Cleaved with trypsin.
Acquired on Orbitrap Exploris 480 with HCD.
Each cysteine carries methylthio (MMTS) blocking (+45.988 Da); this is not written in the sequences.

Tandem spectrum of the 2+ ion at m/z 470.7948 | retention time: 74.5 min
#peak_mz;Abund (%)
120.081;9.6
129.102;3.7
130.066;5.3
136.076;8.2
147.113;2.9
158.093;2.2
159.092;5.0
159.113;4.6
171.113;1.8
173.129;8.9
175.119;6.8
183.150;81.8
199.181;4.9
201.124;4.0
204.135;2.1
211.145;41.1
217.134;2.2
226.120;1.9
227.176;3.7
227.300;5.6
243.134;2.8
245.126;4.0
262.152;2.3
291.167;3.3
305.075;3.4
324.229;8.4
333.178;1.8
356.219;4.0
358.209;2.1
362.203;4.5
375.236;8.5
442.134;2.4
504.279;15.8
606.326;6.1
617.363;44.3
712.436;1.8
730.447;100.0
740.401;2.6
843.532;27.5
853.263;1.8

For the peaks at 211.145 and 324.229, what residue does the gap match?
Subtraction gives 113.084, which matches the residue mass of leucine or isoleucine (L/I) (113.084).

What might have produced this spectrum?
1. PIIIELSR (99%)

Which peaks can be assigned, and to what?
158.093 y1-17 | 173.129 int LS-28 | 175.119 y1 | 183.150 a2 | 199.181 int II-28 | 201.124 int LS | 211.145 b2 | 227.176 int II | 243.134 int IE | 245.126 y2-17 | 262.152 y2 | 324.229 b3 | 356.219 int IIE | 358.209 y3-17 | 375.236 y3 | 504.279 y4 | 617.363 y5 | 712.436 y6-18 | 730.447 y6 | 843.532 y7